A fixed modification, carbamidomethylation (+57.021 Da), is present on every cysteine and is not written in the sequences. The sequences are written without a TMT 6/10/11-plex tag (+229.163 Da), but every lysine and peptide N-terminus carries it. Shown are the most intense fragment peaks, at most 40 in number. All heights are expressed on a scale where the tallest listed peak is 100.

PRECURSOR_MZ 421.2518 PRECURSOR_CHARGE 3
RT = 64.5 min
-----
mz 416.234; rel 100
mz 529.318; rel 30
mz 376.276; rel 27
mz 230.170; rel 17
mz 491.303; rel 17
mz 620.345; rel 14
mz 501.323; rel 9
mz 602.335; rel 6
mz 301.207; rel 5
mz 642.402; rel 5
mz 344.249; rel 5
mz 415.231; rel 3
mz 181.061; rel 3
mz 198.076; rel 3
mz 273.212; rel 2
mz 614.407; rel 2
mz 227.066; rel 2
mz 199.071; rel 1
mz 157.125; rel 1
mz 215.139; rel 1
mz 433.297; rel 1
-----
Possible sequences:
#1 ADILEDK, probability 99%
Mods: only the fixed ones | Molecular formula: C50[13C]8H98N10[15N]2O18 | Theoretical neutral mass: 1260.7331 Da | Bond coverage: 6 of 6 | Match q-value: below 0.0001 | Species: Homo sapiens | Observed mass: 1260.734 Da
What each peak is: 230.170 tag ion, 273.212 a1, 301.207 b1, 376.276 y1, 416.234 b2, 491.303 y2, 501.323 a3, 529.318 b3, 602.335 y3-H2O, 614.407 a4, 620.345 y3, 642.402 b4

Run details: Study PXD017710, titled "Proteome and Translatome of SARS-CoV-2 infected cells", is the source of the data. The sample derives from Homo sapiens. The sample: run type: fraction series; material: cells; fraction: 2. Proteolysis: trypsin. Instrument: Q Exactive HF (fragmentation by HCD).